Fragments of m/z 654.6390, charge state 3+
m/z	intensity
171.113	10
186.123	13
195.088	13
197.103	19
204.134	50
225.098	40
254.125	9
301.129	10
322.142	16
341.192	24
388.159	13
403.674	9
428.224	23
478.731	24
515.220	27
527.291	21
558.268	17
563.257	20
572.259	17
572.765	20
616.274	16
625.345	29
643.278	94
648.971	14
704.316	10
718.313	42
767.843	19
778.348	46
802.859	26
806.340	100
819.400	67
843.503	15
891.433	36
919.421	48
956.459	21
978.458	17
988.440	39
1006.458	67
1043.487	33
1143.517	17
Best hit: NRDEQYISHYEVSHGK (99%)
Precursor mass error: -3.9 ppm
Bond coverage: 10 of 15
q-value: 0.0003
Protein: Complement C4 (LOC106573398, A0ABM3EVL7)
Residues: 1488-1503
Taxon: Salmo salar
Measured neutral mass: 1960.895 Da
Stretches of unproven order: N1-E4, Y10-E11, G15-K16
Peaks accounted for: 806.340 b(6), 643.278 b(5), 819.400 y(7), 1006.458 b(8), 204.134 y(2), 919.421 b(7), 778.348 a(6), 718.313 b(11)^2, 225.098 int SH, 988.440 b(8)-H2O, 891.433 a(7), 1043.487 y(9), 515.220 b(4), 478.731 y(8)^2, 341.192 y(3), 428.224 y(4), 956.459 y(8), 527.291 y(5), 572.765 b(9)^2 M+1, 563.257 b(9)-H2O^2, 767.843 b(12)^2, 197.103 int SH-CO, 978.458 a(8), 572.259 b(9)^2, 1143.517 b(9), 322.142 b(5)^2, 648.971 precursor-NH3^3, 186.123 y(2)-H2O, 388.159 int SHY, 195.088 int HG, 301.129 int HY, 403.674 b(6)^2, 254.125 b(2)-NH3

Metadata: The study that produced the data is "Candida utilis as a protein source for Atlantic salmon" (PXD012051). The biological source of the sample is Salmo salar. Recorded for this sample: material: blood plasma. Proteins were digested with trypsin. The instrument used was Q Exactive.